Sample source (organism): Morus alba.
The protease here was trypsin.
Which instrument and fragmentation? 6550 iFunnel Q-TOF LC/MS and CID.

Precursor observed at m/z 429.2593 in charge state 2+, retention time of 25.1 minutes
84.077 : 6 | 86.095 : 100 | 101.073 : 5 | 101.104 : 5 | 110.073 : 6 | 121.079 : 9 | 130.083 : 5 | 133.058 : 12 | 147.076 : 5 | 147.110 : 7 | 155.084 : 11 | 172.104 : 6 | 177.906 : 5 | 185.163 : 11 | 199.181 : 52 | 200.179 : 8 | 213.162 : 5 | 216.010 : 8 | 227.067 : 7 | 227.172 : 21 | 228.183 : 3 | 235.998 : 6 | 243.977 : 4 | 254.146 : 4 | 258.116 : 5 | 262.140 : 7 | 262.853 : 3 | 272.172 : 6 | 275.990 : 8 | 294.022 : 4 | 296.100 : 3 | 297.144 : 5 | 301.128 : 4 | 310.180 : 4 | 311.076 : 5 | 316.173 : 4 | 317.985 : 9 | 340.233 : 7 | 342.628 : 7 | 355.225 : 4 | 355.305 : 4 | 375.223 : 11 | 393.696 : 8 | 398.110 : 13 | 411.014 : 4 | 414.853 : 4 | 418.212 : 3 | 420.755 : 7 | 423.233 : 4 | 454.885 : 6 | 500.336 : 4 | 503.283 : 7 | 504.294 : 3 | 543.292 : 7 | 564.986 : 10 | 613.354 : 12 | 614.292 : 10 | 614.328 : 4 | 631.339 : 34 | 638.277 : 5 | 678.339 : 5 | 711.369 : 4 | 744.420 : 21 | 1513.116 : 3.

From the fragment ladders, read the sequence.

The precursor at m/z 429.2593 with charge 2+ has a neutral mass of 856.504 Da.

y ions read from the C-terminal end; the starting point is water plus a proton (19.018):
y1 147.110: +128.092 = K
y2 262.140: +115.030 = D
y3 375.223: +113.083 = L/I
y4 503.283: +128.060 = Q
y5 631.339: +128.056 = Q
y6 744.420: +113.081 = L/I
Beyond the last y ion, up to the whole peptide (MH+): 113.09 = L/I

Matched peptide: ILQQLDK. Calculated mass: 856.502 Da. The steps do not tell L from I, so the letters chosen there are not shown by the ladders.

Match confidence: 0.99
Peak annotations: {"147.110": "y1", "262.140": "y2", "375.223": "y3", "503.283": "y4", "631.339": "y5", "316.173": "y5^2+", "744.420": "y6", "227.172": "b2", "199.181": "a2", "86.095": "imm. L/I"}